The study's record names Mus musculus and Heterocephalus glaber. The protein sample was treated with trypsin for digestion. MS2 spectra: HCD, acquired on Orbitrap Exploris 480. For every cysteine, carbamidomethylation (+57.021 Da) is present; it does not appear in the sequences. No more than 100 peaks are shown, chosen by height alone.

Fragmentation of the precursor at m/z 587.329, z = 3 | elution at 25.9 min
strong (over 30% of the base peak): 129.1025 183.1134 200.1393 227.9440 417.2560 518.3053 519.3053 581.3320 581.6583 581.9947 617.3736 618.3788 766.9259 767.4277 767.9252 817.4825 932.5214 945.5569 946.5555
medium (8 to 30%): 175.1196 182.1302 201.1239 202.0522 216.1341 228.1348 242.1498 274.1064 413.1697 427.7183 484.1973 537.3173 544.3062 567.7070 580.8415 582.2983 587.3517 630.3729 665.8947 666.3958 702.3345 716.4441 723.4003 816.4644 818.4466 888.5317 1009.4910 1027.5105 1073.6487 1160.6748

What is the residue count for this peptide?
Peptide length = 18 residues.

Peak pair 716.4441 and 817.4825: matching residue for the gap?
Here the gap is 101.0384, a match for threonine (T) with its residue mass of 101.0477.

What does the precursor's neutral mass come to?
From (m/z − 1.00728) × 3 we get 1758.965 Da.

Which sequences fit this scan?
{"QVSDAVSKGATVVTGGKR": 0.99}

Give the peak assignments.
766.9259 (y16^2), 518.3053 (y5), 617.3736 (y6), 767.4277 (y16^2 13C), 945.5569 (y10), 200.1393 (a2), 581.6583 (parent-17^3), 581.3320 (parent-18^3), 417.2560 (y4), 817.4825 (y8), 946.5555 (y10 13C), 519.3053 (y5 13C), 767.9252 (y16^2 13C2), 183.1134 (TV-18 internal), 581.9947 (parent-17^3 13C), 618.3788 (y6 13C), 580.8415 (y12^2), 484.1973 (b5-17), 716.4441 (y7), 228.1348 (b2), 274.1064 (SDA internal), 666.3958 (y14^2 13C), 665.8947 (y14^2), 1160.6748 (y12), 816.4644 (y17^2), 888.5317 (y9), 216.1341 (SK internal), 175.1196 (y1), 630.3729 (y13^2), 427.7183 (b9-18^2), 1073.6487 (y11), 1027.5105 (b11-17), 723.4003 (y15^2), 582.2983 (b6-18), 537.3173 (y11^2), 413.1697 (b4-17), 201.1239 (TV internal)

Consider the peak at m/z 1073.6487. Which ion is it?
Assignment for m/z 1073.6487: y11, i.e. the last 11 residues (KGATVVTGGKR), charge 1+.